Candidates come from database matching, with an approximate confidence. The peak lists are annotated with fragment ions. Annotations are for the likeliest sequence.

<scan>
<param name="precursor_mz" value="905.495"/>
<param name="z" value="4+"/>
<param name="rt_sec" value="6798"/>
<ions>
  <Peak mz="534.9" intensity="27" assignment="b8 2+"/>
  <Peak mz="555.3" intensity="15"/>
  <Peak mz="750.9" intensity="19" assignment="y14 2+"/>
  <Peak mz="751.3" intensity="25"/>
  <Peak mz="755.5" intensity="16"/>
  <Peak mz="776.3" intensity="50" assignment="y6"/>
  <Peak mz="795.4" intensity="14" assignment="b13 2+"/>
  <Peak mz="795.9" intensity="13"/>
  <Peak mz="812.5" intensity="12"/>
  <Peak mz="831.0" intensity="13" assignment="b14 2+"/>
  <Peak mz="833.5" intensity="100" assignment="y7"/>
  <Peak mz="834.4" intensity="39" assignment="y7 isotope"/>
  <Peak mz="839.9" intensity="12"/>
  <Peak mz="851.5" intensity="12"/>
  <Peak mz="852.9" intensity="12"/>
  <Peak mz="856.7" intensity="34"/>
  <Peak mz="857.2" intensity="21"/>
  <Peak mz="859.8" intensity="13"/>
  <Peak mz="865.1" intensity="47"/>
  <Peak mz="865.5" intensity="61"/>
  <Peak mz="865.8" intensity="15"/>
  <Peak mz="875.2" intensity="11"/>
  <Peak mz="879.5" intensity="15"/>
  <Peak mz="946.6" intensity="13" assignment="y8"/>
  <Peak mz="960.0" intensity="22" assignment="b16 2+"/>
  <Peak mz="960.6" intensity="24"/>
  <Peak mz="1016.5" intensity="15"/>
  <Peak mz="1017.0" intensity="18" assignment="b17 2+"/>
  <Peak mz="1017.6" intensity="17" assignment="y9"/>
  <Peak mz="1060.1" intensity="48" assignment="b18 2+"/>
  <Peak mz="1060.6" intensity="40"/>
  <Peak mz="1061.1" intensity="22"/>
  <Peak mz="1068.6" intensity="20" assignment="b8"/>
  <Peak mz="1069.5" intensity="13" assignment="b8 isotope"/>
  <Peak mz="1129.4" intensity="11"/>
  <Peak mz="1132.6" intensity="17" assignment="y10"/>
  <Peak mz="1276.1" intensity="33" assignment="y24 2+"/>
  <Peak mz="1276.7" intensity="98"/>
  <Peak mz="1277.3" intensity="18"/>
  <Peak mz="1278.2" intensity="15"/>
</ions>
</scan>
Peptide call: M[Oxidation]STAATGK[TMTpro]PVVLIAEELSPATVDALGPDFEIR
Confidence: fairly high, 90%
PTMs: oxidation on M1 and a TMTpro tag on K8; Monoisotopic mass: 3617.9187 Da; Explained intensity: 44%; Backbone bonds with an ion: 11 of 31; Taxon: Streptomyces formicae; Precursor neutral mass: 3617.951 Da

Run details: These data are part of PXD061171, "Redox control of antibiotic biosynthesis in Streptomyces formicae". organism=Streptomyces formicae. The sample: material: whole-cell biomass; medium: SFM agar; time: 5 days growth. Digest: trypsin. Fragment spectra were generated by CID and measured on Orbitrap Eclipse. Expect fragment mass errors of up to 0.5 m/z.